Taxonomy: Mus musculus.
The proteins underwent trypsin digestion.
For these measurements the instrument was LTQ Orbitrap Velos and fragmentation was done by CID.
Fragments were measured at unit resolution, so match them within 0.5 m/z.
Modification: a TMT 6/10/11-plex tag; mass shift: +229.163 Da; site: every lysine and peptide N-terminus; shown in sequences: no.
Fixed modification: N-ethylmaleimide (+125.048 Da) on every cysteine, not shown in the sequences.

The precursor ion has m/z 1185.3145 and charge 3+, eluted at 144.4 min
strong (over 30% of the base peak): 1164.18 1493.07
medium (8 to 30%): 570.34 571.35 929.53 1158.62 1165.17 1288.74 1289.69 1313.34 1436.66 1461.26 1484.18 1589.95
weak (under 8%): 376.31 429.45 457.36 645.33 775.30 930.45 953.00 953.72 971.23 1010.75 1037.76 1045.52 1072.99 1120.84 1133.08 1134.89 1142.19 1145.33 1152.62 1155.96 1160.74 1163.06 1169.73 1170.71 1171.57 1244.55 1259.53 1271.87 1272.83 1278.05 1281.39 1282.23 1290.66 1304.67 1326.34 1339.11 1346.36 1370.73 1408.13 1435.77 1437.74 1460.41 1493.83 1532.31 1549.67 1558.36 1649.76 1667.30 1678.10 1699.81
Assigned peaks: 376.31: y1; 1288.74: y7; 1435.77: y8; 953.00: y12^2+; 1010.75: y13^2+; 1313.34: y18^2+; 1370.73: y19^2+; 1493.07: y21^2+; 457.36: b2; 570.34: b3; 929.53: b6; 1649.76: b12; 1532.31: b22^2+; 1589.95: b23^2+; 1289.69: b9-NH3; 1484.18: y21-NH3^2+ or y21-H2O^2+; 930.45: b6 M+1; 1290.66: b9-NH3 M+1; 1436.66: y8 M+1
Possible identities: {"NIIPFDQ[Deamidated]M[Oxidation]TIDDLNEIFPETKLDK": "70%", "NIIPFDQM[Oxidation]TIDDLN[Deamidated]EIFPETKLDK": "5%", "anything else": "25%"}
Observed mass: 3552.922 Da